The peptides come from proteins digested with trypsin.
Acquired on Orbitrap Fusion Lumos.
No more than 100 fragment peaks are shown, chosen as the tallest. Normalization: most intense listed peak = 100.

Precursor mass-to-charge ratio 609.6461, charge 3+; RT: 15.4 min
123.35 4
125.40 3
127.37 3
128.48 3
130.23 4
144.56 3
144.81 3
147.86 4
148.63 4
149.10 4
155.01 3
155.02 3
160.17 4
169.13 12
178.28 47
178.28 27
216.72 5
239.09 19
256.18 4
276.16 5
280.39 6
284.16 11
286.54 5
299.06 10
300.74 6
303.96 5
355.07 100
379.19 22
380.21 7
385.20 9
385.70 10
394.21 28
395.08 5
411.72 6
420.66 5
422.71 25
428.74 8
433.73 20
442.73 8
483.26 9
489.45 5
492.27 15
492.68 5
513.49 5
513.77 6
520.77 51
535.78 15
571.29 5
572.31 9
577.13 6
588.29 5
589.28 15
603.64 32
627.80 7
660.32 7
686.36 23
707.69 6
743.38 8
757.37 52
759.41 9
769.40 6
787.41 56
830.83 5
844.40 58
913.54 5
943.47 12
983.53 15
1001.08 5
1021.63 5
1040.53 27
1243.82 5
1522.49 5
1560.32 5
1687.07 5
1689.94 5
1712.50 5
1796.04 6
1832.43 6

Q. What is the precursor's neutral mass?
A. Multiplying (m/z − 1.00728) by 3 gives a neutral mass of 1825.916 Da.

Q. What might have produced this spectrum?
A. {"RVQSTNTPVSPAPSEEK": "99%"}

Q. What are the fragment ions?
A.
y2	276.16
y5	589.28
y6	660.32
y7	757.37
y7^2	379.19
y8	844.40
y8^2	422.71
y9	943.47
y10	1040.53
y10^2	520.77
y11^2	571.29
b2	256.18
b5	572.31
b6	686.36
b7	787.41
b7^2	394.21
b8^2	442.73
b9	983.53
b9^2	492.27
b10^2	535.78
b7-H2O	769.40
b7-H2O^2	385.20
b8-H2O^2	433.73
b9-H2O^2	483.26
a7	759.41
precursor-H2O^3	603.64
internal-PVS	284.16